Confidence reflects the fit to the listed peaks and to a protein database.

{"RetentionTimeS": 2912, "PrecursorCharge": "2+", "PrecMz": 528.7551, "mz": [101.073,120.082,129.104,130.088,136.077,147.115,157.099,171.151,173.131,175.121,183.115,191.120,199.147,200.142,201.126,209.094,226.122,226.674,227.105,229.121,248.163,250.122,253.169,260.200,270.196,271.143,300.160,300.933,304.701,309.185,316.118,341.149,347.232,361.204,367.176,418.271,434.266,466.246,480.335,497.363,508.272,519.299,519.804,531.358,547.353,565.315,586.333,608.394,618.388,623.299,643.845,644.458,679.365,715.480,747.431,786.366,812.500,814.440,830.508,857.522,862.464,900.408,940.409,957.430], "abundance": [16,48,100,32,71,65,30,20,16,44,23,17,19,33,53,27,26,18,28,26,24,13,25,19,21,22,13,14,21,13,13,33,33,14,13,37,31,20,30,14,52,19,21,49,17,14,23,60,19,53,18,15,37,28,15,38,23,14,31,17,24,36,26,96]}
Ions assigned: 129.104 a2+ | 957.430 y7+ | 136.077 imm Y | 623.299 y4+ | 508.272 y3+ | 120.082 imm F | 175.121 y1+ | 786.366 y5+ | 900.408 y6+ | 157.099 b2+ | 940.409 y7-NH3+ | 271.143 b3+ | 361.204 y2+
Putative peptide: VGNYDFWR (0.99)
Molecular formula: C50H65N13O13 | Theoretical neutral mass: 1055.4825 Da | Intensity explained: 34% | Bonds covered: 7 of 7 | Observed mass: 1055.496 Da | Specificity: one end was not made by the enzyme | Order not shown by the fragments: none

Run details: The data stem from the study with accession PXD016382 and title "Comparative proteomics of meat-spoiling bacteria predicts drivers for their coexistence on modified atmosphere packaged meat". Recorded for this sample: material: bacterial cells; medium: meat simulation medium; time: exponential growth phase. Protein digestion was performed with trypsin. The fragmentation method was HCD, and the measurements were made on Q Exactive HF-X.